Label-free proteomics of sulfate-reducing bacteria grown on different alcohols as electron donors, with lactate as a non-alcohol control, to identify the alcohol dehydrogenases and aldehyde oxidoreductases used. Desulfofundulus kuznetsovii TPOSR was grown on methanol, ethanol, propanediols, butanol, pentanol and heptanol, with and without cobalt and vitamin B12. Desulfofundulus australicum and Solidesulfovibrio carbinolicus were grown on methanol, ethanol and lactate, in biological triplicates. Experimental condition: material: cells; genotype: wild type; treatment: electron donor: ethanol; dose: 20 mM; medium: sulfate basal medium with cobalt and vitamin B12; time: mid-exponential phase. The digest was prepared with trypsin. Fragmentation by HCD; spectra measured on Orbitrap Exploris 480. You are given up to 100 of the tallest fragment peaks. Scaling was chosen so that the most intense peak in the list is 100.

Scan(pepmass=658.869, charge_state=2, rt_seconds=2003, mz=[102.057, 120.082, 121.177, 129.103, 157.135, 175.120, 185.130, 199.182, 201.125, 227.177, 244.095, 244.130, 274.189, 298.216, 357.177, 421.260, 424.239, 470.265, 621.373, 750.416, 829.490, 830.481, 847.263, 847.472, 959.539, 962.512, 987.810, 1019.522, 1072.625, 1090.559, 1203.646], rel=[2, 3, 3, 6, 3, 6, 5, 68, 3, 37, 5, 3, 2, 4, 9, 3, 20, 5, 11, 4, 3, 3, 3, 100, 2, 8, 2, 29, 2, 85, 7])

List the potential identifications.
ILAGDPESLFVR (confidence 99%)

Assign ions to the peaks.
* 102.057 = imm(E)
* 120.082 = imm(F)
* 157.135 = internal LA-CO
* 175.120 = y1
* 185.130 = internal LA
* 199.182 = a2
* 201.125 = internal SL
* 227.177 = b2
* 244.095 = internal AGD
* 274.189 = y2
* 298.216 = b3
* 357.177 = internal LAGD
* 421.260 = y3
* 424.239 = y7^2+
* 470.265 = b5
* 621.373 = y5
* 750.416 = y6
* 847.472 = y7
* 1019.522 = y9
* 1090.559 = y10
* 1203.646 = y11

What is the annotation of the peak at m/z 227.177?
m/z 227.177 corresponds to b2, i.e. the first 2 residues (IL), charge 1+.

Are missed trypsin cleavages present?
Count: 0.

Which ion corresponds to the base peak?
At m/z 847.472: y7, corresponding to the last 7 residues (PESLFVR), charge 1+.